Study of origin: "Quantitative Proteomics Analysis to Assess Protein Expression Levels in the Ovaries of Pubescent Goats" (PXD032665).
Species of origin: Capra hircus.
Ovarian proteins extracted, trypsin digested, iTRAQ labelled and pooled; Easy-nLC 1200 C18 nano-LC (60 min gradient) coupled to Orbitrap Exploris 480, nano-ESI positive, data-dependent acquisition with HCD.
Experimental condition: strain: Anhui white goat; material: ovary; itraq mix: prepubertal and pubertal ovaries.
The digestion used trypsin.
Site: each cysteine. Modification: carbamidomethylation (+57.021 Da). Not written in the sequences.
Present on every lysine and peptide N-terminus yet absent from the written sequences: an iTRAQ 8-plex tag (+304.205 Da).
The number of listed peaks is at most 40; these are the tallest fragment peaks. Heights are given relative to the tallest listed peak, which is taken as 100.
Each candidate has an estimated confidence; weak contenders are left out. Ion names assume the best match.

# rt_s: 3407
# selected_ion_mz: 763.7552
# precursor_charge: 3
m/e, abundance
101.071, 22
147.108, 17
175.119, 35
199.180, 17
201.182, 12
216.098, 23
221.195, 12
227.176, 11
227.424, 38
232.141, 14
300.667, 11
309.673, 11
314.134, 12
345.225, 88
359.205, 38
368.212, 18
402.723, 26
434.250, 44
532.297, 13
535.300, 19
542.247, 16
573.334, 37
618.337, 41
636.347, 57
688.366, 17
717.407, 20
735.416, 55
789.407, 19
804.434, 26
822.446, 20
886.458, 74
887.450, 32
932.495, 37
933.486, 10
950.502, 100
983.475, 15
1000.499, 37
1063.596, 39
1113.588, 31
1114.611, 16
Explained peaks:
y1: 175.119
y2: 232.141
y3: 345.225
y5: 573.334
y6: 688.366
y7: 789.407
y8: 886.458
y9: 1000.499
y10: 1113.588
b1: 434.250
b2: 535.300
b3: 636.347
b4: 735.416
b5: 822.446
b6: 950.502
b7: 1063.596
y9-NH3: 983.475
b3-H2O: 618.337
b4-H2O: 717.407
b5-H2O: 804.434
b6-H2O: 932.495
b6-NH3: 933.486
int(LL-CO): 199.180
int(SQ): 216.098
int(LL): 227.176
int(PTD): 314.134
int(PTDLD): 542.247
immonium Q: 101.071
Candidate: ETTVSQLLINPTDLDIGR
P(correct): 99%
Theoretical neutral mass: 2288.2530 Da; Mass error: -4.0 ppm; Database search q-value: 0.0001; Residues the ladder does not order: L14-D15